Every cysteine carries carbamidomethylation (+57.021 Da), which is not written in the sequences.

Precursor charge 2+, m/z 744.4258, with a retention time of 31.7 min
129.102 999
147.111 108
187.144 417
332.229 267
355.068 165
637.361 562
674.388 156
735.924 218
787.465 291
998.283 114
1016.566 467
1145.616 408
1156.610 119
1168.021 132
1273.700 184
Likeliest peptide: TLKETQILNDGKK
Confidence: 99%
Modified residues: none | Error: +1.0 ppm | Intensity explained: 91% | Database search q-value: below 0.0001 | Measured neutral mass: 1486.837 Da
Annotation: 147.111 = y1, 332.229 = y3, 674.388 = y6, 787.465 = y7, 1016.566 = y9, 1145.616 = y10, 1273.700 = y11, 637.361 = y11^2, 1156.610 = b10, 129.102 = y1-H2O, 187.144 = a2, 735.924 = p-NH3^2

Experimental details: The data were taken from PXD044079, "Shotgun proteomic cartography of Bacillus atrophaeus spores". The sample comes from Bacillus atrophaeus ATCC 9372. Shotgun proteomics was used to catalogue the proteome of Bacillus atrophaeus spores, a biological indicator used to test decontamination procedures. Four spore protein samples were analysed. Recorded for this sample: strain: ATCC 9372; material: spores; extract: SDS-PAGE single band, trypsin digest. The proteins were cleaved with trypsin. Instrument for these spectra: Q Exactive HF.